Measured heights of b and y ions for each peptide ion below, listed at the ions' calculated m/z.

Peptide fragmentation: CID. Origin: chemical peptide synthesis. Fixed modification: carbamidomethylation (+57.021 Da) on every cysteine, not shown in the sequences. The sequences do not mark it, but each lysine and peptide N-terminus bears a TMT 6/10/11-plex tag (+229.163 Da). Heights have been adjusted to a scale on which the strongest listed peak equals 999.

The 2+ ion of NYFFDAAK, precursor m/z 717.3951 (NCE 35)
317.192 10 = y_4^2
344.213 180 = b_1
376.276 190 = y_1
447.313 110 = y_2
464.260 20 = y_6^2
507.276 220 = b_2
518.350 999 = y_3
545.792 20 = y_7^2
633.377 190 = y_4
654.345 230 = b_3
780.445 250 = y_5
801.413 110 = b_4
916.440 979 = b_5
927.514 270 = y_6
987.477 100 = b_6
1058.514 130 = b_7
1090.577 190 = y_7

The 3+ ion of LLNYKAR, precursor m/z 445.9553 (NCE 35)
175.119 150 = y_1
246.156 20 = y_2
302.211 10 = y_3^2
343.254 100 = b_1
383.742 60 = y_4^2
440.764 30 = y_5^2
456.338 90 = b_2
497.306 220 = y_6^2
545.855 999 = b_5^2
570.381 230 = b_3
581.373 689 = b_6^2
603.414 50 = y_3
733.445 30 = b_4

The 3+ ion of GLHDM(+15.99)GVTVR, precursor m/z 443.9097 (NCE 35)
175.119 108 = y_1
269.171 270 = b_3^2
274.187 27 = y_2
287.192 27 = b_1
326.684 999 = b_4^2
339.684 27 = y_6^2
375.235 297 = y_3
397.197 189 = y_7^2
400.276 675 = b_2
428.713 162 = b_6^2
465.727 54 = y_8^2
474.303 108 = y_4
478.247 81 = b_7^2
528.771 54 = b_8^2
531.325 567 = y_5
537.335 297 = b_3
578.305 81 = b_9^2
652.362 54 = b_4
678.360 162 = y_6
793.387 108 = y_7

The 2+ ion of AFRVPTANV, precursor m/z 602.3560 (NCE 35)
232.129 20 = y_2
301.207 40 = b_1
303.166 20 = y_3
352.226 10 = b_4^2
400.753 10 = b_5^2
448.276 40 = b_2
451.276 60 = b_6^2
452.256 20 = y_8^2
486.795 60 = b_7^2
501.267 110 = y_5
543.817 999 = b_8^2
604.377 10 = b_3
703.445 60 = b_4
756.436 20 = y_7
901.546 10 = b_6
903.505 70 = y_8
972.583 30 = b_7

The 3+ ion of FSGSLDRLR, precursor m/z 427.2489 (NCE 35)
175.119 290 = y_1
222.656 999 = y_3^2
280.169 60 = y_4^2
288.203 170 = y_2
336.711 50 = y_5^2
377.239 80 = b_1
380.227 30 = y_6^2
408.738 20 = y_7^2
444.304 90 = y_3
452.254 140 = y_8^2
464.271 70 = b_2
496.772 829 = b_7^2
521.292 210 = b_3
553.314 529 = b_8^2
559.331 30 = y_4
608.324 460 = b_4
721.408 50 = b_5
836.435 340 = b_6